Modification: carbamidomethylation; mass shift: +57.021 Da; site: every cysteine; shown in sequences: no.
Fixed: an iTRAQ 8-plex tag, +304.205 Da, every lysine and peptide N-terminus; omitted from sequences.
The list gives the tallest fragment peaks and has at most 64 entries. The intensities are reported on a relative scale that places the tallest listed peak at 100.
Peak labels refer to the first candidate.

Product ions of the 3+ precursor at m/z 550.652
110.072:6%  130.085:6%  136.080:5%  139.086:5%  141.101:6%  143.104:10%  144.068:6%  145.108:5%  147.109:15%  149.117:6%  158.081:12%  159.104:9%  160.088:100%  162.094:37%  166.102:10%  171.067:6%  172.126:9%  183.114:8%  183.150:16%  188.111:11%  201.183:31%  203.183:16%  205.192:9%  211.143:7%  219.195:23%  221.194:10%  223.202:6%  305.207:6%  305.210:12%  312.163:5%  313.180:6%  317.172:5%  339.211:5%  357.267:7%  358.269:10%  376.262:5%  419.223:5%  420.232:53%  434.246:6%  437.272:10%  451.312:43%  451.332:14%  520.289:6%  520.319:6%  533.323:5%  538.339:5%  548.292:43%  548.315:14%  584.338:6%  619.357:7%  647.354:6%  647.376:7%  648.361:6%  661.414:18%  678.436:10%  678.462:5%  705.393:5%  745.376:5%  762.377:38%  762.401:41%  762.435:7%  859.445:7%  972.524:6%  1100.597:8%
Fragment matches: 451.312 (y1 +K) | 678.436 (y3 +QV) | 420.232 (b1 +D) | 548.292 (b2 +Q) | 647.376 (b3 +V) | 762.401 (b4 +D) | 859.445 (b5 +P) | 972.524 (b6 +L) | 1100.597 (b7 +Q) | 661.414 (y3-NH3) | 745.376 (b4-NH3) | 619.357 (a3) | 305.210 (cleaved tag)
Suggested sequence: DQVDPLQVK - high
PTMs: only the fixed ones
Monoisotopic mass: 1648.9609 Da
Intensity explained: 31%
Cleavages seen: 8 of 8
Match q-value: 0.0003
Protein: Microtubule-actin cross-linking factor 1, isoforms 6/7 (Macf1, Q69ZZ9)
Position in protein: 1095-1103
Organism: Mus musculus
Measured neutral mass: 1648.934 Da

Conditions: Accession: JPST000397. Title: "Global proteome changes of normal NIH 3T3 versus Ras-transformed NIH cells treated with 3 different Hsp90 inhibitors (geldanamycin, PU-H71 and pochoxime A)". Sample from Mus musculus. An isogenic pair of normal and Ras-transformed NIH-3T3 mouse fibroblasts was used to test how three chemically different Hsp90 inhibitors (geldanamycin, PU-H71, pochoxime A) change the proteome, and whether transformed cells are more sensitive. Cells were treated at IC25 doses or with DMSO for 24 h, and the eight conditions were multiplexed with iTRAQ 8-plex in three biological experiments, each fractionated before LC-MS/MS. The sample: material: cultured fibroblast cells; time: 24 h treatment; medium: DMEM with 10% fetal bovine serum; mixed in run: normal NIH-3T3 and Ras-transformed NIH-3T3 cells treated with vehicle (DMSO), geldanamycin, PU-H71 or pochoxime A. The protease used was trypsin. Instrument | TripleTOF 5600.